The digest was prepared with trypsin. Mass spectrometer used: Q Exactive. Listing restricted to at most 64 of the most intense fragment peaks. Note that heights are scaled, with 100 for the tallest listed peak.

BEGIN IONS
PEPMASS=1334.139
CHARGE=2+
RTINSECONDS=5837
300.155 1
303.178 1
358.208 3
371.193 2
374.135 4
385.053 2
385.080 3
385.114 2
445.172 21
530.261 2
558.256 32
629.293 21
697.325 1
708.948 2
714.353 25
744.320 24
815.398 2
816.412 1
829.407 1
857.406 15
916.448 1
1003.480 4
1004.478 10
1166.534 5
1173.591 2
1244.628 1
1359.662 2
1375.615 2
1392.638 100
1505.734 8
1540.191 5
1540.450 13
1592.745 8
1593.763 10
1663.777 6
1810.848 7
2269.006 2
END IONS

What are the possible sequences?
[Gln->pyro-Glu]-QDFALADIFASLPEYSTTPANEQR
Probability: 0.99

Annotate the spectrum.
y2 (303.178), y6 (714.353), y7 (815.398), y8 (916.448), y9 (1003.480), y10 (1166.534), y12 (1392.638), y13 (1505.734), y14 (1592.745), y15 (1663.777), y16 (1810.848), b3 (374.135), b4 (445.172), b5 (558.256), b6 (629.293), b7 (744.320), b8 (857.406), b9 (1004.478), y6-NH3 (697.325), y12-NH3 (1375.615), a5 (530.261), a8 (829.407), int(LAD) (300.155), int(ALAD) (371.193)

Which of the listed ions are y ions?
y2, y6, y7, y8, y9, y10, y12, y13, y14, y15 and y16.